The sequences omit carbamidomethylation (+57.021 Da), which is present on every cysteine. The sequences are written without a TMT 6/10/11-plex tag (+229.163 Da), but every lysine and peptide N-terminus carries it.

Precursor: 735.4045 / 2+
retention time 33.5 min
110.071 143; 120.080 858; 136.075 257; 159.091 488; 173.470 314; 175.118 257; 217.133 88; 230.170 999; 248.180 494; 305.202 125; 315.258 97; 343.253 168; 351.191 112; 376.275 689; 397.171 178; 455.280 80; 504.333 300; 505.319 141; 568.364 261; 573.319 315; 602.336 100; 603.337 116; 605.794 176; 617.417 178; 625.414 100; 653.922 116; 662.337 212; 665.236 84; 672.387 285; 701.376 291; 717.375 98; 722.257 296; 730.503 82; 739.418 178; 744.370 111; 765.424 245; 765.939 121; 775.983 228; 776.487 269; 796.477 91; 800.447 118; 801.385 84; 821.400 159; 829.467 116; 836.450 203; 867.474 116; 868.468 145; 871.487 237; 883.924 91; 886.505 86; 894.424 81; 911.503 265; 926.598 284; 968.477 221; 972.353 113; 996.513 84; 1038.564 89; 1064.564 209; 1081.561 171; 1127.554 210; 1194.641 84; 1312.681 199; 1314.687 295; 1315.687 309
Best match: LMEMSFIITR (confidence 0.99)
Modified residues: only the fixed ones
Calculated mass: 1468.7985 Da
Mass error: -2.7 ppm
Bond coverage: 8 of 9
Protein's organism: Chaetomium thermophilum
Order not shown by the fragments: M4-S5
Labelled peaks: 175.118 [y1], 867.474 [y7], 996.513 [y8], 1127.554 [y9], 343.253 [b1], 603.337 [b3], 821.400 [b5], 968.477 [b6], 1081.561 [b7], 1194.641 [b8], 315.258 [a1], 120.080 [imm(F)], 230.170 [whole tag]
Probable second peptide in the scan: SAAQNVAFFGLESFEK (3+, m/z 735.06): 376.275 [y1], 505.319 [y2], 701.376 [b5], 739.418 [y4], 800.447 [b6], 871.487 [b7], 1038.564 [y7]

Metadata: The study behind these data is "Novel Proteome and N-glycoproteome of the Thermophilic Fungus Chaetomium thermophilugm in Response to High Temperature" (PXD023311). In terms of species, the sample is from Thermochaetoides thermophila. Sample conditions: strain: CGMCC 3.17990; material: mycelium; medium: CCM medium; time: 3 days growth; temperature: 30, 50 and 55 °C mixed in one TMT set; fraction: 9. Digestion protease: trypsin. Note that the data were acquired on Q Exactive Plus with HCD fragmentation.